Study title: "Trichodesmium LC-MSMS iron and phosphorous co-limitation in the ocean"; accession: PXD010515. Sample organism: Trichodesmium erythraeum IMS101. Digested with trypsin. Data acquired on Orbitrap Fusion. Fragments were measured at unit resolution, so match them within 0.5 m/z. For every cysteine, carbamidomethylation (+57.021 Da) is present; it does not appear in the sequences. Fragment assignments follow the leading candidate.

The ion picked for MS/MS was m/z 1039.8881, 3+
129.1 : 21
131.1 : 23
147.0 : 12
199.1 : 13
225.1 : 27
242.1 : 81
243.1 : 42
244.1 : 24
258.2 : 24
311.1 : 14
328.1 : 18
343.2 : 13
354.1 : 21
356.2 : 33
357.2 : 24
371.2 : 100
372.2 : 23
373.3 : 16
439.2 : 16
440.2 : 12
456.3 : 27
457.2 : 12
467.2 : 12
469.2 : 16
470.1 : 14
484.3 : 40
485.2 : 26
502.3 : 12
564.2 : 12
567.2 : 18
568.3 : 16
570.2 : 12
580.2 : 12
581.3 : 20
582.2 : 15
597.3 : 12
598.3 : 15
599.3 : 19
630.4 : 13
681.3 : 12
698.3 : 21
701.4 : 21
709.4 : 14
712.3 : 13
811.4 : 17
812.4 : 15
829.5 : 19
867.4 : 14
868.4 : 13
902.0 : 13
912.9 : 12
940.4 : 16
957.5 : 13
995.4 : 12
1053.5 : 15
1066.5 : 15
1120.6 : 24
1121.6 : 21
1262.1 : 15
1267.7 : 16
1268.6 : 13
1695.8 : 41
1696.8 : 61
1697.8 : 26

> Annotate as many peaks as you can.
y_1-H2O+	129.1
y_1+	147.0
b_2-NH3+	225.1
b_2+	242.1
a_3+	343.2
b_3-NH3+	354.1
b_6++ or y_3-NH3+	356.2
b_3+	371.2
b_3+ M+1	372.2
y_3+	373.3
a_4+	456.3
b_4-NH3+	467.2
b_4+	484.3
y_4+	502.3
b_5+	597.3
b_10++	598.3
y_5+	630.4
y_6+	701.4
y_7-H2O+ or a_7+	811.4
y_7+	829.5
y_15++	912.9
y_8+	957.5
y_9+	1120.6
y_9+ M+1	1121.6
y_10+	1267.7
y_10+ M+1	1268.6
y_14+	1695.8

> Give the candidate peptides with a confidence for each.
LQEIINQLENVKPETTFYQQAQELLK
ID confidence: 0.99
Not ruled out: none

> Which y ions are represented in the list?
y1, y3, y4, y5, y6, y7, y8, y9, y10, y14 and y15.

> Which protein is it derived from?
Uncharacterized protein (Tery_3829, Q10Y02), residues 407 to 432.